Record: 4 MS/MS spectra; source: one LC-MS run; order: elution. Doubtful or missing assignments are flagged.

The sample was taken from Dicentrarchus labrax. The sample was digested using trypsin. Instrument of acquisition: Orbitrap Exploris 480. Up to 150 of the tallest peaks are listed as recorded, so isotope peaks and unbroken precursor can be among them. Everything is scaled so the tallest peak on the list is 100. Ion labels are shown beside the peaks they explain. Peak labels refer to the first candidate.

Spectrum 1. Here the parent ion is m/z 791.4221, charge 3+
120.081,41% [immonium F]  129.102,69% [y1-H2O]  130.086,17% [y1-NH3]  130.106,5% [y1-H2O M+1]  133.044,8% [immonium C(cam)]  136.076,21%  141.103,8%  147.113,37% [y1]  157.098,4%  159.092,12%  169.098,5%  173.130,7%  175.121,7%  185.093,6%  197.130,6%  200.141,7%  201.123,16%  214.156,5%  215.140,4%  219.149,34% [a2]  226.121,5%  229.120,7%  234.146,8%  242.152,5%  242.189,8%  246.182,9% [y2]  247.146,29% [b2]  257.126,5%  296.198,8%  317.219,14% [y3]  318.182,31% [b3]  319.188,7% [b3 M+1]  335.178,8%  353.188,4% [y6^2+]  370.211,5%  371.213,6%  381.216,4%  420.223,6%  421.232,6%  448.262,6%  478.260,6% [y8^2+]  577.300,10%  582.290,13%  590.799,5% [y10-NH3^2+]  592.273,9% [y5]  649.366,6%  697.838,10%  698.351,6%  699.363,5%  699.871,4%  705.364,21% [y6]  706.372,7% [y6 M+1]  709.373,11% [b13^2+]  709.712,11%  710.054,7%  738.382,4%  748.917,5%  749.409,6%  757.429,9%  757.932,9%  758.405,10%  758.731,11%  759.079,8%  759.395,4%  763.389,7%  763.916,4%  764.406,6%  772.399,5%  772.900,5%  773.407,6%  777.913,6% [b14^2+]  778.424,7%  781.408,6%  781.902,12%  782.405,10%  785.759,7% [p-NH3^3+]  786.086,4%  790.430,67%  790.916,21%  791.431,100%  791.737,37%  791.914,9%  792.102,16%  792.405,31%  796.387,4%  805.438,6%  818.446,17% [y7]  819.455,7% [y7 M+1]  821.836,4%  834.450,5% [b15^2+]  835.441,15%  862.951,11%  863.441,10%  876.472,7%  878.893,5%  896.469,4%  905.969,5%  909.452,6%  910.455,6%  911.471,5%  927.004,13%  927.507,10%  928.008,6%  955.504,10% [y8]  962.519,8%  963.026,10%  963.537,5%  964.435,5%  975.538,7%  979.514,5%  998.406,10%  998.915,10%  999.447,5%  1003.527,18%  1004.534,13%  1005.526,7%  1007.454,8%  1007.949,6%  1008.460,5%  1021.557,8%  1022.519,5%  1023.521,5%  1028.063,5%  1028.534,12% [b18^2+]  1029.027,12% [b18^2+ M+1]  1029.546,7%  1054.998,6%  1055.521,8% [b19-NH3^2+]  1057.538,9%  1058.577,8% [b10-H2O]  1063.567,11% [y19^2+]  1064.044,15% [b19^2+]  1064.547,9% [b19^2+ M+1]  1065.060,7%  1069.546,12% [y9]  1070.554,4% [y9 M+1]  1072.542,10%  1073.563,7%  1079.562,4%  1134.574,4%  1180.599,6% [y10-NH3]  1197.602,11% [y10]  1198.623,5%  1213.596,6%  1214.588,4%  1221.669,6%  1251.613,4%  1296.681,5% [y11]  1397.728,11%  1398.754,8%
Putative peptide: VFAM[Oxidation]AKD[Methyl]LVAVQNHIIC[Carbamidomethyl]DAVK, probability 0.45; alternatively VFAM[Oxidation]AK[Methyl]DLVAVQNHIIC[Carbamidomethyl]DAVK, probability 0.40
The doubt is over which residue is modified.
Protein's organism: Dicentrarchus labrax

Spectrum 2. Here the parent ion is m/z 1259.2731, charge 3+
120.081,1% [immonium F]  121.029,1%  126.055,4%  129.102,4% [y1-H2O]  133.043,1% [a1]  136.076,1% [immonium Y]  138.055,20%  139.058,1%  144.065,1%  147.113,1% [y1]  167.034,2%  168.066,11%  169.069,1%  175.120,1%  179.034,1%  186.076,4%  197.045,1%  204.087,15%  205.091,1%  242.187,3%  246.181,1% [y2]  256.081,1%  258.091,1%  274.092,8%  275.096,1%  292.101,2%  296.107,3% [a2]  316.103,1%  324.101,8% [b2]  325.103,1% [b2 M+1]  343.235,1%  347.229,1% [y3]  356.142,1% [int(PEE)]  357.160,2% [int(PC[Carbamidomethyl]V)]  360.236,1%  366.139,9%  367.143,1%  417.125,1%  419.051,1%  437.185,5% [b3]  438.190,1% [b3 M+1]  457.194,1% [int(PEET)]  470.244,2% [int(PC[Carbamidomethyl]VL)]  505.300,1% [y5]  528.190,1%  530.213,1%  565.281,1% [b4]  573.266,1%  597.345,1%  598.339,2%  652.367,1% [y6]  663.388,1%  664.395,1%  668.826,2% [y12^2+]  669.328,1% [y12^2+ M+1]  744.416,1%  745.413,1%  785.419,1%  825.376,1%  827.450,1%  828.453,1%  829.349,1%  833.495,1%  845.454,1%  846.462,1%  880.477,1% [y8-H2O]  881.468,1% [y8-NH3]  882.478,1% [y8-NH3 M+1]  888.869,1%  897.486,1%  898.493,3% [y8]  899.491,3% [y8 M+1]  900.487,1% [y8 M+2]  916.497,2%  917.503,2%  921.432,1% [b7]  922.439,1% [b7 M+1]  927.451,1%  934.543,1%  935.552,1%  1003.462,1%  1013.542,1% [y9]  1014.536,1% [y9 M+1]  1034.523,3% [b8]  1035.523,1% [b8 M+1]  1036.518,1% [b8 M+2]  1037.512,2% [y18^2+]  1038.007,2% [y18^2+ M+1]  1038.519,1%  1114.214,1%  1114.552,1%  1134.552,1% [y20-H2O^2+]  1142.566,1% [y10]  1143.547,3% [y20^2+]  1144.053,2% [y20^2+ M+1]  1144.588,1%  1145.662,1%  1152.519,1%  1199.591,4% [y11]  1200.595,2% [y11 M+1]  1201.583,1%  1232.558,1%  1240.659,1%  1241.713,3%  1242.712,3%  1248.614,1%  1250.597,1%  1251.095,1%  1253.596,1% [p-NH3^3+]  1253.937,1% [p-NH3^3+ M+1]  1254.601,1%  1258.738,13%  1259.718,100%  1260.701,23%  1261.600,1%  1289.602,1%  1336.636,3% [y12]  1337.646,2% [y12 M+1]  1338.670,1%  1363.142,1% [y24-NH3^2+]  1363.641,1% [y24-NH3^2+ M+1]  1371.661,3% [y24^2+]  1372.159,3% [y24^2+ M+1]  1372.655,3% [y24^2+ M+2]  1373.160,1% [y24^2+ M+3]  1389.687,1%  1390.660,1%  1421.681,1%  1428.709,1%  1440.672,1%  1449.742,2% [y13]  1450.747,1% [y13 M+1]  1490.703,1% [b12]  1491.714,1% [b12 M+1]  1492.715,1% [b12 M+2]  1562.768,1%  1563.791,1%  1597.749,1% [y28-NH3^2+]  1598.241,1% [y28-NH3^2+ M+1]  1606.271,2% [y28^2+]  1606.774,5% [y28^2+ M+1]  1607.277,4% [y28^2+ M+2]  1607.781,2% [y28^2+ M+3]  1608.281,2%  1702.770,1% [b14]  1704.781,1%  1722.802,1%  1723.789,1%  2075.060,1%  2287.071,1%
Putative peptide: C[Carbamidomethyl]YLKPC[Carbamidomethyl]VLPEETPN[Deamidated]GYYQIIHGEDFVFGTTVK, probability 0.95
Chemical formula: C173H255N39O52S2; Bonds covered: 18 of 31; Protein's organism: Dicentrarchus labrax

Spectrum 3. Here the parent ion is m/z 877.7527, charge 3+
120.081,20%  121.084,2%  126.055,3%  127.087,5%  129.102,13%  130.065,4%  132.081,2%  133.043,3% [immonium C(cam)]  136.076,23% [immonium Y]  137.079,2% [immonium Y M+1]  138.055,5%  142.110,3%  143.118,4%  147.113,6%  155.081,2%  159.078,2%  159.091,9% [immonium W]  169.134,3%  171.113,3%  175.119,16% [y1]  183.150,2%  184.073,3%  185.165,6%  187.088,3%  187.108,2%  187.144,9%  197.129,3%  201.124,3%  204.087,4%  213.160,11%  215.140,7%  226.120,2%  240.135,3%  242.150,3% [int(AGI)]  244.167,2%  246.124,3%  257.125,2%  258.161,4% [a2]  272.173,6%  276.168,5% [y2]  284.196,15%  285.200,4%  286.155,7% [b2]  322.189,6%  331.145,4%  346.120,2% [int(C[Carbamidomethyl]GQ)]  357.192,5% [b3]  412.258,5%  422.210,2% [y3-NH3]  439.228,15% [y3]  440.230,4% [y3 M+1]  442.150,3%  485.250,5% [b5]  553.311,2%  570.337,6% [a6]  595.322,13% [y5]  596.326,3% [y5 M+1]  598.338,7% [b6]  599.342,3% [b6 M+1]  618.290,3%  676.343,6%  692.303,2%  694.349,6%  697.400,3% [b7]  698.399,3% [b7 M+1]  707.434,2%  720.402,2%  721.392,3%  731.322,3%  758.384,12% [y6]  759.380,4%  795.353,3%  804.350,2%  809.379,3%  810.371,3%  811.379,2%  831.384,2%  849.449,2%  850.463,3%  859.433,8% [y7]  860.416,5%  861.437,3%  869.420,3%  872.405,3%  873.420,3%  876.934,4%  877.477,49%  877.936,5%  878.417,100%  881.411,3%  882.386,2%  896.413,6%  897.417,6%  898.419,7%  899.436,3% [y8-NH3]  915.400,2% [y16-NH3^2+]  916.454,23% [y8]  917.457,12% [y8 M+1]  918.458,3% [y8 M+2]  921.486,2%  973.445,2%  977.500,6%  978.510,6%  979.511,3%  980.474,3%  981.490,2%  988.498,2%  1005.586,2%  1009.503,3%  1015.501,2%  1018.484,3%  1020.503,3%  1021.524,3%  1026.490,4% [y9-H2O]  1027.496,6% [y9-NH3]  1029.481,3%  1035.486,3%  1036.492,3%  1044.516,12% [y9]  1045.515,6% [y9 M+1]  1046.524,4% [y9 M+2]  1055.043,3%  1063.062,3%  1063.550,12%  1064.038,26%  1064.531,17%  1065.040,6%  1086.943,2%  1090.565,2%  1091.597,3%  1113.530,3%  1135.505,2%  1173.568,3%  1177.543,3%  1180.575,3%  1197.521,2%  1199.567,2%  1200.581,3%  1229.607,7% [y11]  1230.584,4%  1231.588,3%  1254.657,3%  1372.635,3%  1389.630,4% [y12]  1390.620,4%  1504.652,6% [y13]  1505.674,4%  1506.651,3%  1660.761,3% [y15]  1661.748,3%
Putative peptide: VWAAGIVSWGVDC[Carbamidomethyl]GQQGTYGVYTR as its M+1 isotope, probability 0.99
Chemical formula: C118H172N32O35S; Bonds covered: 17 of 23

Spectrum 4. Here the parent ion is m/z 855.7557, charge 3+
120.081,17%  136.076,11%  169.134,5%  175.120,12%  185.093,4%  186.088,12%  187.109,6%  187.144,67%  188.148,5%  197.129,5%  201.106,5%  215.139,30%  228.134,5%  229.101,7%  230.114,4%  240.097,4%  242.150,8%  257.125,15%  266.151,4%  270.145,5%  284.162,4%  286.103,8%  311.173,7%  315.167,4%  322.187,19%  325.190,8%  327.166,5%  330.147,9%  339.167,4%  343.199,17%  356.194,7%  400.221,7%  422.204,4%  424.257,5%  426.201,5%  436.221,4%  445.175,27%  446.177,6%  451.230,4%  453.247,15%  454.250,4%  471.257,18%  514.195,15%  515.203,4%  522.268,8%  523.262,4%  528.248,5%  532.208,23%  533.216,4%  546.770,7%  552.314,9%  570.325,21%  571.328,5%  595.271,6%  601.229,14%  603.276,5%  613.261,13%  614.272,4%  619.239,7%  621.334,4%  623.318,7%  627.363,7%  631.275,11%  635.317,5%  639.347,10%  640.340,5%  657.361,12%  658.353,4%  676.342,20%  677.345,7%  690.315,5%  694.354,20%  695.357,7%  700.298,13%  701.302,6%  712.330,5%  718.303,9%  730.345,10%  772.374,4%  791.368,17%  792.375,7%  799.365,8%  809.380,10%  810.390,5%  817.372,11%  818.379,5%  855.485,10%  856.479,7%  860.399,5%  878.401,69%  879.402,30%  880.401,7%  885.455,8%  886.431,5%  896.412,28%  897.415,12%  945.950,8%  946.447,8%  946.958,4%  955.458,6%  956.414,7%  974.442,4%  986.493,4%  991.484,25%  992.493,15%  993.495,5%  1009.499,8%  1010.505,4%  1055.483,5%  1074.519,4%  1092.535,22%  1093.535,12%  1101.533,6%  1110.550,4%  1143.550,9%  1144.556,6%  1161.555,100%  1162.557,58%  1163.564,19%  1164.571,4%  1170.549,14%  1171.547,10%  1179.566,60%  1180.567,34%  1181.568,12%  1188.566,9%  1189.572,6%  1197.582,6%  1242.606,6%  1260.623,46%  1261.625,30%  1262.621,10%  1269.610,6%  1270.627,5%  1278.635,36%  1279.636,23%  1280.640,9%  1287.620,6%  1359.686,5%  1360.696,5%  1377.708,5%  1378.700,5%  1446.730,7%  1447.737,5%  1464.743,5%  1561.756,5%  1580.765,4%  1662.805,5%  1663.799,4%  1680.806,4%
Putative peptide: unknown